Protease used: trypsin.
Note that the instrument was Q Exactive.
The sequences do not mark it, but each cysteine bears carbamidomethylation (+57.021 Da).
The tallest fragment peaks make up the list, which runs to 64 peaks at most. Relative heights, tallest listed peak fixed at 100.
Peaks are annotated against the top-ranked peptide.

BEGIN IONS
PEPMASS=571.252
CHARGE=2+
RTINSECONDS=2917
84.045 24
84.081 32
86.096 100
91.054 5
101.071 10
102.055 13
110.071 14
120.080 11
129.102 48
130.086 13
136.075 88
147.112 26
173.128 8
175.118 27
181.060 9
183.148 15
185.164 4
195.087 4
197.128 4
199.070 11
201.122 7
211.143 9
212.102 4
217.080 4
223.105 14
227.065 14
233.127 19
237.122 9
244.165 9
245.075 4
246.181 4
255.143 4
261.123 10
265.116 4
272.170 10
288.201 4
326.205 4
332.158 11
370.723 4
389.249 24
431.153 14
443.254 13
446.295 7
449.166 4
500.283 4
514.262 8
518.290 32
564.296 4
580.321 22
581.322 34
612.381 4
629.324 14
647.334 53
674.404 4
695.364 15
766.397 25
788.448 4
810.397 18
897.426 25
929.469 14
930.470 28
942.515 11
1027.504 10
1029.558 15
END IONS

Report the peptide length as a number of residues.
The peptide is 9 residues long.

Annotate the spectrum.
[(175.118, "y1"), (288.201, "y2"), (389.249, "y3"), (518.290, "y4"), (647.334, "y5"), (810.397, "y6"), (897.426, "y7"), (245.075, "b2"), (500.283, "y4-H2O"), (629.324, "y5-H2O"), (227.065, "b2-H2O"), (102.055, "a1"), (217.080, "a2"), (84.045, "E-H2O immonium"), (86.096, "L/I immonium"), (136.075, "Y immonium")]

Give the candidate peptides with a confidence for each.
{"EDSYEETIR": "near certain"}

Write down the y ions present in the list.
y1, y2, y3, y4, y5, y6 and y7.